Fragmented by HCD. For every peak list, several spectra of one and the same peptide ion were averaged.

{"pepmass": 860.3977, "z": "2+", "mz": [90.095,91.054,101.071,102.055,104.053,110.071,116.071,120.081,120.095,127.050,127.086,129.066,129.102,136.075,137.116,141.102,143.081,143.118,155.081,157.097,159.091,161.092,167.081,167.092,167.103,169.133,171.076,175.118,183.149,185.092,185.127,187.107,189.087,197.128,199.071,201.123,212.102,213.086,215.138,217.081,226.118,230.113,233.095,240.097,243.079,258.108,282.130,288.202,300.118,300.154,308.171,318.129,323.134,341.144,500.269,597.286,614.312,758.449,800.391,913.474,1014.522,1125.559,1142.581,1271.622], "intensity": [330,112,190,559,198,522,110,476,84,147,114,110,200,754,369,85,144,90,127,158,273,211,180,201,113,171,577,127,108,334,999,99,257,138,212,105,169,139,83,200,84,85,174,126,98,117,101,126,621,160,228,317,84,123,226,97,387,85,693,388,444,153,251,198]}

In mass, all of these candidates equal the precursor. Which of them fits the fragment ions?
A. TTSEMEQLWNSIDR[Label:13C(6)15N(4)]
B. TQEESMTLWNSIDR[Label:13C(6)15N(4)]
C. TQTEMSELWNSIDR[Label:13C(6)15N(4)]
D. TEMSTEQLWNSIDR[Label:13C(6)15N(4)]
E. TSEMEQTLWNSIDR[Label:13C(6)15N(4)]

Select E (TSEMEQTLWNSIDR[Label:13C(6)15N(4)]). b and y ions matched in the spectrum: 6 for A, 8 for B, 7 for C, 7 for D and 11 for E.

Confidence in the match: almost certain, 99%
Fragment annotation:
101.071  Q immonium
102.055  E immonium
104.053  M immonium
159.091  W immonium
161.092  a(2)
171.076  b(2)-H2O
185.127  y(1)
189.087  b(2)
197.128  internal TL-H2O
199.071  internal SE-H2O
201.123  internal SI
212.102  internal QT-H2O
215.138  internal TL
217.081  internal SE
230.113  internal QT
240.097  internal EQ-H2O
258.108  internal EQ
300.118  b(3)-H2O
300.154  y(2)
318.129  b(3)
500.269  y(4)
597.286  y(5)-NH3
614.312  y(5)
800.391  y(6)
913.474  y(7)
1014.522  y(8)
1125.559  y(9)-NH3
1142.581  y(9)
1271.622  y(10)